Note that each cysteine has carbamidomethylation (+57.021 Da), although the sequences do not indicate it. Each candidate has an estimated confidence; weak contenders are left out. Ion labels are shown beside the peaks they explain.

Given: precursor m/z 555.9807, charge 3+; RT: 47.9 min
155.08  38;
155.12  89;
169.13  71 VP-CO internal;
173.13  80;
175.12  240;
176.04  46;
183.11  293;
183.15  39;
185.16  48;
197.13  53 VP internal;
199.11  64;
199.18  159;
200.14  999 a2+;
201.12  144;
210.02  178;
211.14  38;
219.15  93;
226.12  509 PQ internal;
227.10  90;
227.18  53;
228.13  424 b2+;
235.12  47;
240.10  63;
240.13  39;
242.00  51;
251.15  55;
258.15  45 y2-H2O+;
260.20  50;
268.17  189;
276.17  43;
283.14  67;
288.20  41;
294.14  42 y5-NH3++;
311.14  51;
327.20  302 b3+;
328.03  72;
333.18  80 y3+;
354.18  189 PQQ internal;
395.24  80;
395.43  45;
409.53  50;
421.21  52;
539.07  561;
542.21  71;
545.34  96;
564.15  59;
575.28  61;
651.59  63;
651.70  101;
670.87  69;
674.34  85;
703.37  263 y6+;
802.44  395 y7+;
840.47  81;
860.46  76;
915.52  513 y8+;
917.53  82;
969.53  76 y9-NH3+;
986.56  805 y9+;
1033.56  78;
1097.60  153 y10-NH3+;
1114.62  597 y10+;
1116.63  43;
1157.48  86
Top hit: NLVPQQALVVRDGEK (confidence 99%)
Modified residues: none
Formula: C72H124N22O23
Monoisotopic mass: 1664.9210 Da
Precursor error: -0.4 ppm
Explained intensity: 56%
Bond coverage: 8 of 14
Observed mass: 1664.920 Da
Residues the ladder does not order: N1-L2, P4-Q5, V10-D12, G13-K15

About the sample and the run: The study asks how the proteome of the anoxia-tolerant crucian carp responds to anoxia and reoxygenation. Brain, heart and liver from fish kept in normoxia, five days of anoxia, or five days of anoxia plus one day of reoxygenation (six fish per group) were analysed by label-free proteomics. Conditions of this sample: organism: Carassius carassius. Proteins were proteolysed with trypsin. Measured on Q Exactive.